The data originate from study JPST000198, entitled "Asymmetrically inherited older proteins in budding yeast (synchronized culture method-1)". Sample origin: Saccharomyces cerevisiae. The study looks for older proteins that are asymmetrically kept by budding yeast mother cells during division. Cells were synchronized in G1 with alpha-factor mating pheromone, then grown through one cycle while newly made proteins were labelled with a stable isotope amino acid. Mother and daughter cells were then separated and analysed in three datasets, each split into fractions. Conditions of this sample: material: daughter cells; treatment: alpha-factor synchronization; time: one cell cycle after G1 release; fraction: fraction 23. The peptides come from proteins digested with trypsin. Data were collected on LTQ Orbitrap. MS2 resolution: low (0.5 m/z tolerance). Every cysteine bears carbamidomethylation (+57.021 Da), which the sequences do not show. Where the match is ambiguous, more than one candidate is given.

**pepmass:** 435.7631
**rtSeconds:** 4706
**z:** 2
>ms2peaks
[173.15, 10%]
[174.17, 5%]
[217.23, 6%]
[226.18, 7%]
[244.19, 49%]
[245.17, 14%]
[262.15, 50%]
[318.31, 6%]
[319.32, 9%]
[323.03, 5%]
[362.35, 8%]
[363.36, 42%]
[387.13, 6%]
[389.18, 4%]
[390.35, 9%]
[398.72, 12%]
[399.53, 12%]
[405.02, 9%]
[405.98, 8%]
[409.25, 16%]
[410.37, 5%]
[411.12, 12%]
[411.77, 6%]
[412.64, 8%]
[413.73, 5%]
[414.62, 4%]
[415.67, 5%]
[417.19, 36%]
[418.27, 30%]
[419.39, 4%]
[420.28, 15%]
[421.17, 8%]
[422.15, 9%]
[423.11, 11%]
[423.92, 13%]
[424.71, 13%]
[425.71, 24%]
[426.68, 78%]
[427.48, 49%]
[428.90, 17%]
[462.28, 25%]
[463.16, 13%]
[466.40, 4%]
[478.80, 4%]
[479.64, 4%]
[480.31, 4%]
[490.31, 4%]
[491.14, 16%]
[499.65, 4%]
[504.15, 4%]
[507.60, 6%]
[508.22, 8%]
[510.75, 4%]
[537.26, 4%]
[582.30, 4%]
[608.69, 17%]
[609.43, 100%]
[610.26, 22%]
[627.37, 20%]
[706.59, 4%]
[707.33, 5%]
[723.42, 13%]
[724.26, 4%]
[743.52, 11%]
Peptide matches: {"FNFVLPK(+6)": 0.95}
Mods: a heavy SILAC label on K7
Intensity explained: 45%
Cleavages seen: 4 of 6
Taxon: Saccharomyces cerevisiae
Neutral mass: 869.512 Da
Fragment assignments: 244.19 -> b2-H2O+; 262.15 -> b2+; 362.35 -> y6++; 363.36 -> y3+; 409.25 -> b3+; 410.37 -> b3+ isotope; 426.68 -> precursor-H2O++; 462.28 -> y4+; 480.31 -> a4+; 490.31 -> b4-H2O+; 508.22 -> b4+; 609.43 -> y5+; 610.26 -> y5+ isotope; 723.42 -> y6+; 724.26 -> y6+ isotope